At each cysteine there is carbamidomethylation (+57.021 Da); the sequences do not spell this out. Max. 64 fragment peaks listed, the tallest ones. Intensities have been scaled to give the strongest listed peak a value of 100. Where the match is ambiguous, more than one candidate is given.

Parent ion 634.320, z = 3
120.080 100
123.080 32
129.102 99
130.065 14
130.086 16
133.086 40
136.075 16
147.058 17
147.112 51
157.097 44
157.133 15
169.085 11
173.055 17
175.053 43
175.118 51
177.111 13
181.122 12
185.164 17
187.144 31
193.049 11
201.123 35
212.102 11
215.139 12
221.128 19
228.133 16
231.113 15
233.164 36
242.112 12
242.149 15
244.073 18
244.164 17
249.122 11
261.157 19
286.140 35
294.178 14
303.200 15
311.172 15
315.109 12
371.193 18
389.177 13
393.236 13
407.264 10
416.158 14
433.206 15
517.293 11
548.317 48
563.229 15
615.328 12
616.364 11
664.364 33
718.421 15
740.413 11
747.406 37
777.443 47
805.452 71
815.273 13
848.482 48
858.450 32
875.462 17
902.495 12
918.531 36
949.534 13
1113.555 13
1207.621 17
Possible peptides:
1) [Carbamyl]-MSATFIGNSTAIQELFK (99%)
PTMs: carbamylation on the N-terminus | Elemental formula: C84H133N21O27S | Calculated monoisotopic mass: 1899.9400 Da | Explained intensity: 37% | Bond coverage: 9 of 16 | Observed mass: 1899.938 Da
Peak assignments:
- 120.080: F immonium
- 129.102: y1-H2O
- 130.086: y1-NH3
- 147.058: a1
- 147.112: y1
- 175.053: b1
- 244.073: b2-H2O
- 294.178: y2
- 315.109: b3-H2O
- 371.193: internal IQE
- 407.264: y3
- 416.158: b4-H2O
- 563.229: b5-H2O
- 664.364: y5
- 777.443: y6
- 848.482: y7
- 949.534: y8
- 1207.621: y11

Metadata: Organism: Homo sapiens. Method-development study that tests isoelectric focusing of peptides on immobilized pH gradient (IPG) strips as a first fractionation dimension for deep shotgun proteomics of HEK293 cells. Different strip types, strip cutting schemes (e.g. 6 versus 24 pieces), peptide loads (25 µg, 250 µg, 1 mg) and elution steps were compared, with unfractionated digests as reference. Conditions of this sample: run type: fraction series; strain: HEK293; material: cells; dose: 1 mg peptide; fraction: 01. Protease for the digest: trypsin. For these spectra the fragmentation method was HCD.